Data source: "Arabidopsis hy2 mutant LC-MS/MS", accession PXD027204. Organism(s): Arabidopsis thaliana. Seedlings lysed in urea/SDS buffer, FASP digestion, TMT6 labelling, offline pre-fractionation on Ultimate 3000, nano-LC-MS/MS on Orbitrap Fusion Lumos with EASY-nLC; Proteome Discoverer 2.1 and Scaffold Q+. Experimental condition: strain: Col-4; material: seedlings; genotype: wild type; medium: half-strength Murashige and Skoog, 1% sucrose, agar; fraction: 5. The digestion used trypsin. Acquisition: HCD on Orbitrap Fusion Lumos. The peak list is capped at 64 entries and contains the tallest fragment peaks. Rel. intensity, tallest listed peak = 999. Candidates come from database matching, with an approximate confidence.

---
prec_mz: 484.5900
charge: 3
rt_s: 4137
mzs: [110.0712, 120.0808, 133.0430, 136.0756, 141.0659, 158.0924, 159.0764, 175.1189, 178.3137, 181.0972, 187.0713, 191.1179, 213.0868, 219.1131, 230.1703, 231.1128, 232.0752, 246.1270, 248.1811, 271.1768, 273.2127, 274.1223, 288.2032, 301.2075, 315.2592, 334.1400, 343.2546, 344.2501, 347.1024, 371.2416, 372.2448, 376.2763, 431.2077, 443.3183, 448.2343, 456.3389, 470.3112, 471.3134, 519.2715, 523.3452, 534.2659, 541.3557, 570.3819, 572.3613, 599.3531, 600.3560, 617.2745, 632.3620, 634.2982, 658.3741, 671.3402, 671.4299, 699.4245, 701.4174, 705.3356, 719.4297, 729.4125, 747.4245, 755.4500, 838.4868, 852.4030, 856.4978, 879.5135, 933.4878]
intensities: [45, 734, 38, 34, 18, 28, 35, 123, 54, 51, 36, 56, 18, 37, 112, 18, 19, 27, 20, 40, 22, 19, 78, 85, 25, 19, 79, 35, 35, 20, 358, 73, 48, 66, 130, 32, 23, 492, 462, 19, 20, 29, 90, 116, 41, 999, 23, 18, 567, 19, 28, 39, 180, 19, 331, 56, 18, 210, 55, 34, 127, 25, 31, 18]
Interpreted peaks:
175.12  y1 +R
288.20  y2 +L
448.23  y3 +C(+57.02)
519.27  y4 +A
634.30  y5 +D
705.34  y6 +A
852.40  y7 +F
301.21  b1 +(+229.16)-A
372.24  b2 +A
471.31  b3 +V
600.36  b4 +E
747.42  b5 +F
933.49  b7 +AD
158.09  y1-NH3
271.18  y2-NH3
431.21  y3-NH3
617.27  y5-NH3
729.41  b5-H2O
273.21  a1
344.25  a2
443.32  a3
572.36  a4
719.43  a5
159.08  AD-CO internal
187.07  AD internal
191.12  FA-CO internal
219.11  FA internal
232.08  AC(+57.02) internal
246.13  C(+57.02)L-CO internal
274.12  C(+57.02)L internal
334.14  FAD internal
347.10  DAC(+57.02) internal
120.08  immonium F
133.04  immonium C(cam)
230.17  cleaved tag
Candidate sequences:
  (+229.16)-AAVEFADAC(+57.02)LR - high
Theoretical neutral mass: 1450.7441 Da
Error: +2.8 ppm
Bonds covered: 10 of 10
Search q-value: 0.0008
Measured neutral mass: 1450.748 Da
Peptide ends: one end was not made by the enzyme